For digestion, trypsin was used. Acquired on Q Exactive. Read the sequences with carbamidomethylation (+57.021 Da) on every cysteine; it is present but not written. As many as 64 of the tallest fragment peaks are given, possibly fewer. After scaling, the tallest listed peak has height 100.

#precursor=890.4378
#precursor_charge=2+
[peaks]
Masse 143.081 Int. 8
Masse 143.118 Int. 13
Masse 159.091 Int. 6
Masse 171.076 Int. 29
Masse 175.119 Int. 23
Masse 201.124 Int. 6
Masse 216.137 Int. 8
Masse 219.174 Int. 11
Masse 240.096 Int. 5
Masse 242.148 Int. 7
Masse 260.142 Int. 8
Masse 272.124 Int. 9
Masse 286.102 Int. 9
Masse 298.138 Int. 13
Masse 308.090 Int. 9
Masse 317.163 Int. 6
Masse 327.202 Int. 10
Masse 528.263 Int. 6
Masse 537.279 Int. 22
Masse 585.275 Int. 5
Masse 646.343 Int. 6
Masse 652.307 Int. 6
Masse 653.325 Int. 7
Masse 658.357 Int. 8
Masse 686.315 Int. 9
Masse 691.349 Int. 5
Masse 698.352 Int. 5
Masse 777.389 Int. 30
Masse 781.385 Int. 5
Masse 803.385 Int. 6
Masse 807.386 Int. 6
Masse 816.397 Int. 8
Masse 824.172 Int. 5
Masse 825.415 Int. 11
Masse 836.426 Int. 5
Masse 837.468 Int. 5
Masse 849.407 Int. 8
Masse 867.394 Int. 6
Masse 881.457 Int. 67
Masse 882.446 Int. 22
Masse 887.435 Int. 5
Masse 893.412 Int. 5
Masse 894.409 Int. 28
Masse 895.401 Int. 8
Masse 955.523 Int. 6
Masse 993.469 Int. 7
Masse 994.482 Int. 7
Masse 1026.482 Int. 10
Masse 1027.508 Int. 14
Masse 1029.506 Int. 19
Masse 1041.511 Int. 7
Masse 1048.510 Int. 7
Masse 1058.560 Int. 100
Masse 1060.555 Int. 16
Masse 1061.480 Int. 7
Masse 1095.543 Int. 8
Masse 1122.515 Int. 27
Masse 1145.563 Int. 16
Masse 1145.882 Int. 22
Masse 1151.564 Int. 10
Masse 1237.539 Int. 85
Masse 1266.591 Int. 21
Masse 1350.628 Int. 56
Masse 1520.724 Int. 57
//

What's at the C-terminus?
That is arginine (R).

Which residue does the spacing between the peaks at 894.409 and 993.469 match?
The step is 99.060; valine (V) has residue mass 99.068 and matches it.

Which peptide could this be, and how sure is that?
MKGLIDEVNQDFTNR
Conf.: very high

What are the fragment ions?
- y1+, 175.119
- b2+, 260.142
- b3+, 317.163
- y4+, 537.279
- y5+, 652.307
- b6+, 658.357
- b14++, 803.385
- y14-NH3++, 816.397
- y7+, 894.409
- y8+, 993.469
- y9+, 1122.515
- y10+, 1237.539
- y11+, 1350.628
- y13+, 1520.724